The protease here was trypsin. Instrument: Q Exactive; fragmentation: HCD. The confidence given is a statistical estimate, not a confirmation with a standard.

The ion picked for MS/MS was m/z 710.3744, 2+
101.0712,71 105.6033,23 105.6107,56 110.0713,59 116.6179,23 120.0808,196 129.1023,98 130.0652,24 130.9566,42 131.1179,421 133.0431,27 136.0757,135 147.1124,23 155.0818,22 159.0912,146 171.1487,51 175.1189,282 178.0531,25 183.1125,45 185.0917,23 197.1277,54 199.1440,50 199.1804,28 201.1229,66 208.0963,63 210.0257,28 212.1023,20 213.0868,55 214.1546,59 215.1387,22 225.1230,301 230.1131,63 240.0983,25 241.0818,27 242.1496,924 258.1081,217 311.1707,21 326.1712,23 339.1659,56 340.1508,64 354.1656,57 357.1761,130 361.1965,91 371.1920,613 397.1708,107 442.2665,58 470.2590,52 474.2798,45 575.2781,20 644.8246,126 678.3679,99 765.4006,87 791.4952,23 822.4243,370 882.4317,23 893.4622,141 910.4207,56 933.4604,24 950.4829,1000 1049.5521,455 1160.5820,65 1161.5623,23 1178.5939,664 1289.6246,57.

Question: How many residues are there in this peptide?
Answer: It contains 13 residues.

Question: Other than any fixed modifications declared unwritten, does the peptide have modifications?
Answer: No, nothing to report.

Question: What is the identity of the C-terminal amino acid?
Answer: Arginine (R)

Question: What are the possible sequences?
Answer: IQEVGAGSGFLWR
P(correct): 0.99

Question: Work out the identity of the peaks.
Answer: 175.1189 = y1; 361.1965 = y2; 474.2798 = y3; 678.3679 = y5; 765.4006 = y6; 822.4243 = y7; 893.4622 = y8; 950.4829 = y9; 1049.5521 = y10; 1178.5939 = y11; 242.1496 = b2; 371.1920 = b3; 470.2590 = b4; 933.4604 = y9-NH3; 1160.5820 = y11-H2O; 1161.5623 = y11-NH3; 1289.6246 = y12-NH3; 644.8246 = y12-H2O++; 225.1230 = b2-NH3; 354.1656 = b3-NH3; 214.1546 = a2; 442.2665 = a4; 230.1131 = internal QE-CO; 240.0983 = internal QE-H2O; 258.1081 = internal QE; 339.1659 = internal QEV-H2O; 357.1761 = internal QEV; 101.0712 = immonium Q; 120.0808 = immonium F; 159.0912 = immonium W

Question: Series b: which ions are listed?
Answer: b2, b3 and b4.

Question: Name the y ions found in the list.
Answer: y1, y2, y3, y5, y6, y7, y8, y9, y10 and y11.

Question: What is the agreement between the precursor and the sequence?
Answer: Computed m/z 710.3726, giving +2.5 ppm error.